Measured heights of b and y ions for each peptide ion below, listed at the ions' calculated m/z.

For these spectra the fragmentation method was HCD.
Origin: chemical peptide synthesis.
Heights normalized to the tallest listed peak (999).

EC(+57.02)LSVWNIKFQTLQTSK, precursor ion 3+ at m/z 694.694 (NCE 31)
147.113	41	y1
234.145	88	y2
290.081	276	b2
335.193	124	y3
339.195	10	y6²⁺
403.165	30	b3
463.251	75	y4
476.759	5	y8²⁺
540.806	152	y9²⁺
576.335	62	y5
597.348	93	y10²⁺
654.370	295	y11²⁺
677.383	141	y6
747.409	999	y12²⁺
796.943	342	y13²⁺
805.441	110	y7
840.459	874	y14²⁺
897.001	534	y15²⁺
952.510	355	y8
977.017	30	y16²⁺
1080.605	241	y9
1193.689	60	y10
1307.732	60	y11
1493.811	10	y12

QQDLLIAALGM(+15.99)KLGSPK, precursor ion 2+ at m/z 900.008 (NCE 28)
147.113	85	y1
244.166	339	y2
257.124	155	b2
331.198	103	y3
372.151	143	b3
388.219	129	y4
485.235	276	b4
501.303	95	y5
598.320	374	b5
601.352	22	y12²⁺
629.398	67	y6
711.404	176	b6
714.436	40	y14²⁺
771.950	97	y15²⁺
776.433	41	y7
782.441	108	b7
833.455	489	y8
853.478	102	b8
946.539	275	y9
966.562	95	b9
1017.576	509	y10
1088.613	999	y11
1170.619	81	b11
1201.697	627	y12
1314.781	254	y13
1427.865	71	y14
1542.892	83	y15

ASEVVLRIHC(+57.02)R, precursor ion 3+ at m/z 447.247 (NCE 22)
159.076	153	b2
175.119	8	y1
288.119	61	b3
335.150	6	y2
371.200	26	y5²⁺
378.224	7	b7²⁺
387.187	34	b4
427.743	104	y6²⁺
472.209	10	y3
477.277	381	y7²⁺
486.256	7	b5
503.296	5	b9²⁺
526.811	555	y8²⁺
585.293	14	y4
591.332	999	y9²⁺
634.848	575	y10²⁺

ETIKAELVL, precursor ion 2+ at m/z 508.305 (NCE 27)
132.102	870	y1
231.170	282	y2
672.356	184	b6
785.440	999	b7
884.509	348	b8

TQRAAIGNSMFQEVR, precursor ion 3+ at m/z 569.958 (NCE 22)
175.119	73	y1
230.114	15	b2
264.648	18	b5²⁺
266.148	25	y4²⁺
274.187	89	y2
321.190	27	b6²⁺
339.682	218	y5²⁺
349.701	18	b7²⁺
386.215	14	b3
403.230	149	y3
405.202	71	y6²⁺
406.722	110	b8²⁺
448.718	65	y7²⁺
450.238	390	b9²⁺
457.252	13	b4
505.740	42	y8²⁺
515.759	74	b10²⁺
528.289	129	b5
531.289	409	y4
534.251	32	y9²⁺
589.293	41	b11²⁺
590.793	24	y10²⁺
626.311	9	y11²⁺
641.373	167	b6
653.322	28	b12²⁺
661.830	9	y12²⁺
678.357	999	y5
698.394	117	b7
717.843	30	b13²⁺
739.880	31	y13²⁺
767.378	16	b14²⁺
803.910	8	y14²⁺
809.397	233	y6
812.437	120	b8
896.429	121	y7
899.469	153	b9
1010.472	26	y8
1030.510	105	b10
1067.494	44	y9
1177.578	17	b11

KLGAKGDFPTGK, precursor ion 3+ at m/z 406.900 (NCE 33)
147.113	246	y1
201.621	153	y4²⁺
204.134	583	y2
242.186	40	b2
275.155	29	y5²⁺
299.208	9	b3
305.182	417	y3
335.698	51	b7²⁺
370.245	97	b4
402.235	999	y4
425.227	242	y8²⁺
457.758	12	b9²⁺
460.745	81	y9²⁺
489.256	400	y10²⁺
498.340	45	b5
536.793	64	b11²⁺
545.798	314	y11²⁺
549.303	428	y5
555.361	32	b6
664.330	80	y6
670.388	61	b7
721.352	680	y7
817.457	70	b8
849.446	154	y8
920.484	26	y9
977.505	65	y10

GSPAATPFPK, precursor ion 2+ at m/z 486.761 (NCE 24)
145.061	19	b2
147.113	4	y1
242.114	6	b3
244.166	30	y2
313.151	11	b4
384.188	10	b5
391.234	2	y3
414.734	999	y8²⁺
458.250	8	y9²⁺
485.235	3	b6
488.287	23	y4
589.334	36	y5
660.372	83	y6
729.357	2	b8
731.409	62	y7
828.461	53	y8

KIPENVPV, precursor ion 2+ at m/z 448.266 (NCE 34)
118.086	17	y1
215.139	999	y2
242.186	30	b2
291.666	4	b5²⁺
314.207	10	y3
339.239	10	b3
468.282	23	b4
582.325	58	b5
681.393	85	b6